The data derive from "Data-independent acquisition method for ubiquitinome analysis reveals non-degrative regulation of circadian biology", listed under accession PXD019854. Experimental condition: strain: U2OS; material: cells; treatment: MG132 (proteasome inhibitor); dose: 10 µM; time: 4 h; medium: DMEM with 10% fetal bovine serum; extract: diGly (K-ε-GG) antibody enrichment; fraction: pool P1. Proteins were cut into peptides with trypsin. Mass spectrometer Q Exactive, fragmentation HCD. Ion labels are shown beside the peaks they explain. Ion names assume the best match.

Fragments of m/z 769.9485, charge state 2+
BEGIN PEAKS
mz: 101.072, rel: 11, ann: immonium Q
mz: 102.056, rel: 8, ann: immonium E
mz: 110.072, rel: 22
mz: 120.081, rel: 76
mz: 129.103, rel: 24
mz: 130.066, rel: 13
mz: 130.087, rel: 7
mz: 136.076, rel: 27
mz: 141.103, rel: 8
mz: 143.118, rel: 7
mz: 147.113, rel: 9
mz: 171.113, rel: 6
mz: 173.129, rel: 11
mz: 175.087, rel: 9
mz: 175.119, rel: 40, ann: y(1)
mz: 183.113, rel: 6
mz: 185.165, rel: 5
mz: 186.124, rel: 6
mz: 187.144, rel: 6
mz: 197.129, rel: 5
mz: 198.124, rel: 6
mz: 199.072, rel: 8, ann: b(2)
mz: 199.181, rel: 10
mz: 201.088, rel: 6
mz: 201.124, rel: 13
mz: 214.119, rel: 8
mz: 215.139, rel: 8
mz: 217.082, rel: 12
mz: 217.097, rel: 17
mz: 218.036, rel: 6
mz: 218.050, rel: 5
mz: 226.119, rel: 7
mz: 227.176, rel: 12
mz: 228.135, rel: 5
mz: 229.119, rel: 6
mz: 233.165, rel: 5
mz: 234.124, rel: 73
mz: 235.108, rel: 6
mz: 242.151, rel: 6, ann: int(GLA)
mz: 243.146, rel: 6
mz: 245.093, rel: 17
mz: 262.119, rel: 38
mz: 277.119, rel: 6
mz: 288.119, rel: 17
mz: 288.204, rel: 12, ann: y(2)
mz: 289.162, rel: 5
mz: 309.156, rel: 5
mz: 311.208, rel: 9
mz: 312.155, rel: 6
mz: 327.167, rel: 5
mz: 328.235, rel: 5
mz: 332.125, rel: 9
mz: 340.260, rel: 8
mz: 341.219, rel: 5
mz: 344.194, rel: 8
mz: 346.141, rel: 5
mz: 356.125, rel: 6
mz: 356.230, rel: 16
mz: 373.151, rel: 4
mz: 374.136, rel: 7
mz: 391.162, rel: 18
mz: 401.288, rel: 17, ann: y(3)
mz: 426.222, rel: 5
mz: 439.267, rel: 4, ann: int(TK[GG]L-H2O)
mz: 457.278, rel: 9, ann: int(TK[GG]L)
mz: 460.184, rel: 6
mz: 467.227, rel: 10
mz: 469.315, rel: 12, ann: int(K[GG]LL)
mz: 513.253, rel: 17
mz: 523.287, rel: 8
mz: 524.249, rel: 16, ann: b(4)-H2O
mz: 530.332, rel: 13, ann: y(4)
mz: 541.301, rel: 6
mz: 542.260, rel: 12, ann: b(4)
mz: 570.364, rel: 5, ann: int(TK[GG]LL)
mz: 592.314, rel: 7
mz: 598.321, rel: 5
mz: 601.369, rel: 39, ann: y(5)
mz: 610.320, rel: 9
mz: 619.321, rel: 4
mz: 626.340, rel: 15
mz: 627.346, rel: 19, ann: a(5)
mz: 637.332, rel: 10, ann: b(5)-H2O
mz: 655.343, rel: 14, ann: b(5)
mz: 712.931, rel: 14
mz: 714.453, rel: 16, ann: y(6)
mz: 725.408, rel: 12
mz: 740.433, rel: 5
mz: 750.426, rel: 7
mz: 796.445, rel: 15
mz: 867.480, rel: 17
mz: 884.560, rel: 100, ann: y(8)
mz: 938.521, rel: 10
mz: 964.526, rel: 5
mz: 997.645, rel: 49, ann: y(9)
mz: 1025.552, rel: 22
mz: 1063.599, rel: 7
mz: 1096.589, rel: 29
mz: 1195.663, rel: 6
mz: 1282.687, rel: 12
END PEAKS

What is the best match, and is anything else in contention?
* [Gln->pyro-Glu]-QSTK[GG]LLGLAELLR, probability 99%
Likely also present: NFESLSEAFSVASAAAVLSHNR, 3+, precursor 769.72. Ions: 262.119 [b(2)]; 289.162 [y(2)]; 391.162 [b(3)]; 426.222 [y(3)]; 513.253 [y(4)]; 626.340 [y(5)]; 725.408 [y(6)]; 796.445 [y(7)]; 867.480 [y(8)]; 938.521 [y(9)]; 1025.552 [y(10)]; 1096.589 [y(11)]; 1195.663 [y(12)]; 1282.687 [y(13)]